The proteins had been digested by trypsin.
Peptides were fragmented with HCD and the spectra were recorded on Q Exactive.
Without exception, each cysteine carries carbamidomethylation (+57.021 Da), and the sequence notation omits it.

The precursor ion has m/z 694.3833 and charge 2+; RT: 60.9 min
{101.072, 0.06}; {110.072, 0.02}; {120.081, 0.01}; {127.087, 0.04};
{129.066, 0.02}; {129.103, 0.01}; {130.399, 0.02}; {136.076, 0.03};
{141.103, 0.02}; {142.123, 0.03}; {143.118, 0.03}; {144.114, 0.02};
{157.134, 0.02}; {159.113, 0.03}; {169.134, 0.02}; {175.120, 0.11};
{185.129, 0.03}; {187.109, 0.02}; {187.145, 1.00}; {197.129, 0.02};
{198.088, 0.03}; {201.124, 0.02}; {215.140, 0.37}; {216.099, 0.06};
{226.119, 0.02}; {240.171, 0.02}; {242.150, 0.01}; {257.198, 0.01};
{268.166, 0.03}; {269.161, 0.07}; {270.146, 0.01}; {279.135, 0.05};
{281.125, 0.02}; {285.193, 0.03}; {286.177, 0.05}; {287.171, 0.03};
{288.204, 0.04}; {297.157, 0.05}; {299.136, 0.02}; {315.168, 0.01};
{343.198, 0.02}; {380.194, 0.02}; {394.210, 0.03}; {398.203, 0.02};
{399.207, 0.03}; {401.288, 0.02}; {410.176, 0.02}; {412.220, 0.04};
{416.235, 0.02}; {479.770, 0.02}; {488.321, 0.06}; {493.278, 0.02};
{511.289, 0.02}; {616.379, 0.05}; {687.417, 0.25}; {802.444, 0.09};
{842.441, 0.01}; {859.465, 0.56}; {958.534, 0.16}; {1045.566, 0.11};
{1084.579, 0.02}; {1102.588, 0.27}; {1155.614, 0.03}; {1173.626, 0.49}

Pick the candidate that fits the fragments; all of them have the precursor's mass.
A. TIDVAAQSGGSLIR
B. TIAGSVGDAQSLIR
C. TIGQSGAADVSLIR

B.

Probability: 0.99
Interpreted peaks: 101.072 = immonium Q; 129.066 = internal-AG; 157.134 = internal-IA-CO; 159.113 = internal-SV-CO; 175.120 = y1+; 185.129 = internal-IA; 187.109 = internal-SV; 187.145 = a2+; 197.129 = b2-H2O+; 198.088 = internal-QS-H2O; 201.124 = internal-SL; 215.140 = b2+; 216.099 = internal-QS; 242.150 = internal-IAG; 268.166 = b3-H2O+; 286.177 = b3+; 288.204 = y2+; 315.168 = internal-AGSV; 343.198 = b4+; 401.288 = y3+; 412.220 = b5-H2O+; 479.770 = y9++; 488.321 = y4+; 511.289 = b6-H2O+; 616.379 = y5+; 687.417 = y6+; 802.444 = y7+; 842.441 = y8-NH3+; 859.465 = y8+; 958.534 = y9+; 1045.566 = y10+; 1084.579 = y11-H2O+; 1102.588 = y11+; 1155.614 = y12-H2O+; 1173.626 = y12+